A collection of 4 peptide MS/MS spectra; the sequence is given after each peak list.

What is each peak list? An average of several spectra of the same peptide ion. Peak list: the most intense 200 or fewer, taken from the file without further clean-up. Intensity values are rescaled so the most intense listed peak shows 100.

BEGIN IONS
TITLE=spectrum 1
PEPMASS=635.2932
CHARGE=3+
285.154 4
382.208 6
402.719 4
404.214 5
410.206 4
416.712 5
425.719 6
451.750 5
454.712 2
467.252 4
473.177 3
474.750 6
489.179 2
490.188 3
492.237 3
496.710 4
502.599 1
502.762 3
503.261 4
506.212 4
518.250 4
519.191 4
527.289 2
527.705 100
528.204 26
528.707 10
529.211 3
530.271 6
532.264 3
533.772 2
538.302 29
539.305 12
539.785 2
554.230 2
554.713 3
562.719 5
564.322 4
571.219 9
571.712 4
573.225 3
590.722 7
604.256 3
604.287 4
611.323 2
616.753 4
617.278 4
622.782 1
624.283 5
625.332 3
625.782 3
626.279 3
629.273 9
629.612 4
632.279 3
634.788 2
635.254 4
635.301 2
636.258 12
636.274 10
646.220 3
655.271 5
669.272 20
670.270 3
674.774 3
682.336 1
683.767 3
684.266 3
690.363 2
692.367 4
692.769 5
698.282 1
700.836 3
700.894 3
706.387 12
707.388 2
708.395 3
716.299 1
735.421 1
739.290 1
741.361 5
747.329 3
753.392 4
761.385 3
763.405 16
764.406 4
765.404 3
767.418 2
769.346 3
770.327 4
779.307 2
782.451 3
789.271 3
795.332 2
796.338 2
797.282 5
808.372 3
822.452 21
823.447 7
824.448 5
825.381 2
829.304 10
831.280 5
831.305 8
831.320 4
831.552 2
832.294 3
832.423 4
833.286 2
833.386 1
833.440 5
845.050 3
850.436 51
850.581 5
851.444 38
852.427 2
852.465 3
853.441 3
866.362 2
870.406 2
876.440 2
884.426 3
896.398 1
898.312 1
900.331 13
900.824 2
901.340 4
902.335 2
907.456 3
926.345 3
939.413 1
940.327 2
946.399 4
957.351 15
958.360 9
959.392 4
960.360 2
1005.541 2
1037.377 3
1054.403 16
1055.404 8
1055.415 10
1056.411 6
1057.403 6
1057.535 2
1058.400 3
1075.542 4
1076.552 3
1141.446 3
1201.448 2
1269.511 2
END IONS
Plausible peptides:
* GGRPVAPAGSPGAC(+57.02)YNC(+57.02)GR [99%]
Explained intensity: 65%
Fragment assignments: y9++ = 527.705, b10 = 850.436, b10 13C = 851.444, b6 = 538.302, y9++ 13C = 528.204, a10 = 822.452, y5 = 669.272, y9 = 1054.403, b9 = 763.405, y8 = 957.351, y7 = 900.331, b6 13C = 539.305, b8 = 706.387, y9++ 13C2 = 528.707, y6 = 829.304, y9 13C = 1055.415, y8 13C = 958.360, precursor-H2O+++ = 629.273, y10++ = 571.219, y9 13C = 1055.404, y11-H2O++ = 590.722, a10 13C = 823.447, b9++ = 382.208, b10++ = 425.719, y9 13C2 = 1056.411, y9 13C3 = 1057.403, a10 13C2 = 824.448, y10-NH3++ = 562.719, b10-H2O++ = 416.712, precursor-H2O+++ 13C = 629.612, y4 = 506.212, b9 13C = 764.406, y9-NH3++ = 519.191, b13 = 1075.542, b10-H2O = 832.423, y10++ 13C = 571.712, y7 13C = 901.340, b5 = 467.252, y5 13C = 670.270, y9++ 13C3 = 529.211, y13-H2O++ = 674.774, b13 13C = 1076.552, y13++ = 683.767, b9 13C2 = 765.404, b12++ = 502.762, y9-NH3 = 1037.377, y13++ 13C = 684.266, y10 = 1141.446, b8 13C = 707.388, y7 13C2 = 902.335, y4-NH3 = 489.179, b13-H2O = 1057.535, y8-NH3 = 940.327, y12 = 1269.511, a9 = 735.421

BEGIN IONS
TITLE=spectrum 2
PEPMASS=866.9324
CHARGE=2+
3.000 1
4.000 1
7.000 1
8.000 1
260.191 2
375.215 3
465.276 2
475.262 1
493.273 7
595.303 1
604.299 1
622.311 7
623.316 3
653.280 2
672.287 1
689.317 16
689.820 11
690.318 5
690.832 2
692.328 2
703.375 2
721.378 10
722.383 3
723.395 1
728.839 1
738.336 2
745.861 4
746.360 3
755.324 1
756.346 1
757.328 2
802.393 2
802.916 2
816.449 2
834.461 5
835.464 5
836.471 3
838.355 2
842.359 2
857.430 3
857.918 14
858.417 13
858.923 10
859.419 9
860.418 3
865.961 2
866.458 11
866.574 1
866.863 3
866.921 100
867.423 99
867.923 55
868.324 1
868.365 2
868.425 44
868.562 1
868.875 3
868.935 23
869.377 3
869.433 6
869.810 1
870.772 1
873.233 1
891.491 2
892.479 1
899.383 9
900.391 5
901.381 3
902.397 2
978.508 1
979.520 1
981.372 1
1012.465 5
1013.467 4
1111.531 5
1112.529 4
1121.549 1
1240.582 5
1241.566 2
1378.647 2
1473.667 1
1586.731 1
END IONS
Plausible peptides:
* ELIHEVLGSC(+57.02)GYDIK [99%]
Explained intensity: 85%
Fragment assignments: precursor++ = 866.921, precursor++ 13C = 867.423, precursor++ 13C2 = 867.923, precursor++ 13C3 = 868.425, y12++ = 689.317, precursor-H2O++ = 857.918, precursor-H2O++ 13C = 858.417, y12++ 13C = 689.820, precursor-H2O++ 13C2 = 858.923, b6 = 721.378, y8 = 899.383, precursor-H2O++ 13C3 = 859.419, b4 = 493.273, b5 = 622.311, y9 = 1012.465, y10 = 1111.531, y12++ 13C2 = 690.318, b7 13C = 835.464, y11 = 1240.582, b7 = 834.461, y8 13C = 900.391, y13++ = 745.861, y9 13C = 1013.467, y10 13C = 1112.529, b5 13C = 623.316, b6 13C = 722.383, y13++ 13C = 746.360, y3 = 375.215, b7 13C2 = 836.471, y8 13C2 = 901.381, y7 = 842.359, y11 13C = 1241.566, b6-H2O = 703.375, y2 = 260.191, y8 13C3 = 902.397, b7-H2O = 816.449, a4 = 465.276, y14++ = 802.393, b8 = 891.491, y6 = 755.324, b4-H2O = 475.262, b5-H2O = 604.299, b9 13C = 979.520, b13 = 1473.667, y5 = 595.303, b9 = 978.508, b14 = 1586.731, b6 13C2 = 723.395

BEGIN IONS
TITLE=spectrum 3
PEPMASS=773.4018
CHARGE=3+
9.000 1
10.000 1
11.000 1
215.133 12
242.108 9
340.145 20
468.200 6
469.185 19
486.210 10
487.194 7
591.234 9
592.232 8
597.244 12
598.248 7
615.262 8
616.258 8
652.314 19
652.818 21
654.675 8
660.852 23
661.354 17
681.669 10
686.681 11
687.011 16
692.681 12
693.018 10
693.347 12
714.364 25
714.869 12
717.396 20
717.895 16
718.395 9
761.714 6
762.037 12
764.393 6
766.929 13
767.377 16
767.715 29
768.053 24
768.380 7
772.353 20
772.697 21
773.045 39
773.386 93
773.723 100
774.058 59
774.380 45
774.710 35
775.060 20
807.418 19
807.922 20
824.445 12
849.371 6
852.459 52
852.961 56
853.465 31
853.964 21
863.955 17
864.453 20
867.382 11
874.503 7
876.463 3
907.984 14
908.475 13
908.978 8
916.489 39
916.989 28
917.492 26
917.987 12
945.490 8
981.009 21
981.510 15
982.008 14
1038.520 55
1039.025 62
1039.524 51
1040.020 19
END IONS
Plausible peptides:
* EIDEQGNVISMTKPTNLSTLK [90%]
Explained intensity: 68%
Fragment assignments: precursor+++ 13C = 773.723, precursor+++ = 773.386, y19++ 13C = 1039.025, precursor+++ 13C2 = 774.058, y16++ 13C = 852.961, y19++ = 1038.520, y16++ = 852.459, y19++ 13C2 = 1039.524, precursor+++ 13C3 = 774.380, y17++ = 916.489, y16++ 13C2 = 853.465, precursor-NH3+++ = 767.715, y17++ 13C = 916.989, y17++ 13C2 = 917.492, precursor-NH3+++ 13C = 768.053, y12++ = 660.852, y16++ 13C3 = 853.964, y18++ = 981.009, b3-H2O = 340.145, y13++ = 717.396, b4-H2O = 469.185, y19++ 13C3 = 1040.020, y12++ 13C = 661.354, y13++ 13C = 717.895, y18++ 13C = 981.510, y18++ 13C2 = 982.008, y14++ = 766.929, y19+++ = 692.681, y17++ 13C3 = 917.987, b5-H2O = 597.244, a2 = 215.133, y19+++ 13C2 = 693.347, y19+++ 13C = 693.018, int(IDEQ) = 486.210, y13++ 13C2 = 718.395, b5-H2O 13C = 598.248, b4 = 487.194, precursor-NH3+++ 13C2 = 768.380

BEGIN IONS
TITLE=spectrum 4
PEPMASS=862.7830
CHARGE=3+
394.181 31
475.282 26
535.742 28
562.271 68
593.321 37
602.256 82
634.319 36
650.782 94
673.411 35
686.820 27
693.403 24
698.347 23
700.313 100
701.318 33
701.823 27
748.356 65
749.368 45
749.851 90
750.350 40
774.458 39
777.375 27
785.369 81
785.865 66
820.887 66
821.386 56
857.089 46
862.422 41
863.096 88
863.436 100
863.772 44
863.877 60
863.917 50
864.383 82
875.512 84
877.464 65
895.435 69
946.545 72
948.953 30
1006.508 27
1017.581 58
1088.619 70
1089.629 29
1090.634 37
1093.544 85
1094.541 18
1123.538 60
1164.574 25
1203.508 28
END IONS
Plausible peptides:
* GGHAAMPHESIDPVVAAATTVVSLQK [90%]
Explained intensity: 48%
Fragment assignments: b14++ = 700.313, b13++ = 650.782, b15++ = 749.851, y8 = 875.512, b12++ = 602.256, b16++ = 785.369, y9 = 946.545, y11 = 1088.619, b17++ = 820.887, b16++ 13C = 785.865, y10 = 1017.581, b17++ 13C = 821.386, b15++ 13C = 750.350, y7 = 774.458, y11 13C2 = 1090.634, y6 = 673.411, b5 = 394.181, y11 13C = 1089.629, b11-H2O++ = 535.742, b12 = 1203.508, y4 = 475.282

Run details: The sample comes from Zea mays. The experiment used CID for fragmentation.